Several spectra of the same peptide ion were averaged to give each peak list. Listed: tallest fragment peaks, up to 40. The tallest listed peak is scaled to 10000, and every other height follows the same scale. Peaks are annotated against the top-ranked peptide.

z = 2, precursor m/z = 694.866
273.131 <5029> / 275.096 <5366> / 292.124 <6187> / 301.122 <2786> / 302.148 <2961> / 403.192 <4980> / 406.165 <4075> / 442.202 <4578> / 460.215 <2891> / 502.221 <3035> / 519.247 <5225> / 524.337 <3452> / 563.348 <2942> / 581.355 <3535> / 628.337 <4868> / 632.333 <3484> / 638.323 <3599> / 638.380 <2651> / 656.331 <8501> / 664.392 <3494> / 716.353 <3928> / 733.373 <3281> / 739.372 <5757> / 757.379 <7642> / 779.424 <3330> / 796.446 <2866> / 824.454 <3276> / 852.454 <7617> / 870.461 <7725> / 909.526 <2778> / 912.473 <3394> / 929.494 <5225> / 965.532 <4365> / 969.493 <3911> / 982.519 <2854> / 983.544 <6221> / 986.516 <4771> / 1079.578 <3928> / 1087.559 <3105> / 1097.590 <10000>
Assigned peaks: y2 +WS 292.124 | y3 +N 406.165 | y4 +L 519.247 | y5 +I 632.333 | y6 +T 733.373 | y8 +PV 929.494 | y9 +G 986.516 | y10 +T 1087.559 | b3 +GML 302.148 | b4 +T 403.192 | b5 +G 460.215 | b7 +PV 656.331 | b8 +T 757.379 | b9 +I 870.461 | b10 +L 983.544 | b11 +N 1097.590 | y4-NH3 502.221 | y6-NH3 716.353 | y8-NH3 912.473 | y9-NH3 969.493 | b5-H2O 442.202 | b7-H2O 638.323 | b8-H2O 739.372 | b9-H2O 852.454 | b10-H2O 965.532 | b11-H2O 1079.578 | a7 628.337 | int(NW-CO) 273.131 | int(NW) 301.122 | int(PVTIL) 524.337 | int(PVTILN) 638.380
Best hit: GMLTGPVTILNWS, probability 0.99
Mods: none
Chemical formula: C63H101N15O18S
Monoisotopic mass: 1387.7170 Da
Cleavages seen: 8 of 12

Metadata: The sample derives from Zea mays. Spectra were acquired by CID fragmentation.